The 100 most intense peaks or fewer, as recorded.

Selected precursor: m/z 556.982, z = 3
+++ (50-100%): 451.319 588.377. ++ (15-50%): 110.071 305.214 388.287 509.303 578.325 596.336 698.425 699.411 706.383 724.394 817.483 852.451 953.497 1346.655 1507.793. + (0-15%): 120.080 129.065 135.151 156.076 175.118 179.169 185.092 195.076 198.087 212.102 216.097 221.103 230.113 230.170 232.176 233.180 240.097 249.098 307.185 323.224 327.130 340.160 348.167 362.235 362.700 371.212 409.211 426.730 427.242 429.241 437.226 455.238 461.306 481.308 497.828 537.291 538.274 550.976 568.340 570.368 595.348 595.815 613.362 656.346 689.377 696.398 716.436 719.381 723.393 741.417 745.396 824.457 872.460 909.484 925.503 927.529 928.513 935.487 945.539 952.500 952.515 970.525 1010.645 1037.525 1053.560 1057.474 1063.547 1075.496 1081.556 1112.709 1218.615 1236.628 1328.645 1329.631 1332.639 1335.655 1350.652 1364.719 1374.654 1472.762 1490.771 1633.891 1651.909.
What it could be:
1) [TMTpro]-GFSQQTQHK[TMTpro] [0.99]
Mods: a TMTpro tag on the N-terminus and a TMTpro tag on K9 | Cleavages seen: 8 of 8 | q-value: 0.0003 | Stretches of unproven order: none
Explained peaks:
588.377	y2
451.319	y1
724.394	b4
509.303	b2
596.336	b3
110.071	immonium H
305.214	whole tag
817.483	y4
852.451	b5
578.325	b3-H2O
706.383	b4-H2O
953.497	b6
699.411	y3-NH3
698.425	y3-H2O
362.235	b1
1081.556	b7
935.487	b6-H2O
481.308	a2
696.398	a4
716.436	y3
212.102	QT-H2O internal
568.340	a3
824.457	a5
1063.547	b7-H2O
570.368	y2-H2O
216.097	SQ internal
925.503	a6
1053.560	a7
120.080	immonium F
928.513	y5-NH3
198.087	SQ-H2O internal
945.539	y5
230.113	QT internal
927.529	y5-H2O
550.976	parent-H2O(3+)
1218.615	b8
135.151	tag reporter

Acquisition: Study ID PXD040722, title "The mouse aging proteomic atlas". Sample species: Mus musculus. The sample: strain: C57BL/6J; genotype: wild type; mixed in run: ages 6, 15, 24 and 30 months. Proteolysis was carried out with trypsin. The mass spectrometer used for acquisition was Orbitrap Fusion Lumos.